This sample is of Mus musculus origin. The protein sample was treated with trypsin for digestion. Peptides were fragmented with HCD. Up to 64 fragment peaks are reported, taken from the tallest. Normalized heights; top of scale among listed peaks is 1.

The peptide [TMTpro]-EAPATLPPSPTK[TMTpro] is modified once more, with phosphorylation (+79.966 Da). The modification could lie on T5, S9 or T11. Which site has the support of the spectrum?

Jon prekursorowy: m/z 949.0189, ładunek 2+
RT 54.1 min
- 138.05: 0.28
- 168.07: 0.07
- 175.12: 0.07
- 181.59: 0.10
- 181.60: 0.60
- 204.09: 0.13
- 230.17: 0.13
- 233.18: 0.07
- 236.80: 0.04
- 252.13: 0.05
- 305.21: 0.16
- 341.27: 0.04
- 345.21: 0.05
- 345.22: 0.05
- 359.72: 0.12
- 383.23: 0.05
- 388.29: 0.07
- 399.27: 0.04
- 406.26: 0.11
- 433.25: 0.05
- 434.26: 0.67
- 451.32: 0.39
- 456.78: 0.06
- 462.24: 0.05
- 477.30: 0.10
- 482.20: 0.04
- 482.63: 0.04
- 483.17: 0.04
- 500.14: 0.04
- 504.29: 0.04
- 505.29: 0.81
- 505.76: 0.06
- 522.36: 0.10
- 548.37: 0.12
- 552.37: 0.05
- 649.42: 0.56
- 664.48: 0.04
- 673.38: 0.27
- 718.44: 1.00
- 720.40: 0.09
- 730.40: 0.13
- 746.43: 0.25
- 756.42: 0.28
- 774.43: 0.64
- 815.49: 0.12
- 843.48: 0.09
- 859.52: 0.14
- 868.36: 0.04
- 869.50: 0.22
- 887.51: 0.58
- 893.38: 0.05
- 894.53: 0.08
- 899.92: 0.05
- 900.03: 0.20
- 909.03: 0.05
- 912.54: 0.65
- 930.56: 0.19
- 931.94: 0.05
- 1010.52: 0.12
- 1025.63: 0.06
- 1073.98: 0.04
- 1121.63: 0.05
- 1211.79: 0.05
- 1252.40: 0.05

S9 is the modified position, so the peptide reads [TMTpro]-EAPATLPPS[Phospho]PTK[TMTpro]. The signal assigned to y2 at 552.37 and y3 at 649.42 is compatible with S9 and not with T11. Agreement with b5 at 774.43, b6 at 887.51 and y6 at 1010.52 is found for S9 but not for T5.

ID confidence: 99%
What each peak is: y4-98 (718.44), b2 (505.29), b1 (434.26), y6-98 (912.54), b5 (774.43), b6 (887.51), y3 (649.42), y1 (451.32), b5-18 (756.42), b4 (673.38), a5 (746.43), b6-18 (869.50), p-98^2 (900.03), whole tag (305.21), a6 (859.52), y6 (1010.52), y5-98 (815.49), a1 (406.26), a2 (477.30), y7-98 (1025.63), y6^2 (505.76), y6-98^2 (456.78), y2 (552.37), internal PATL (383.23)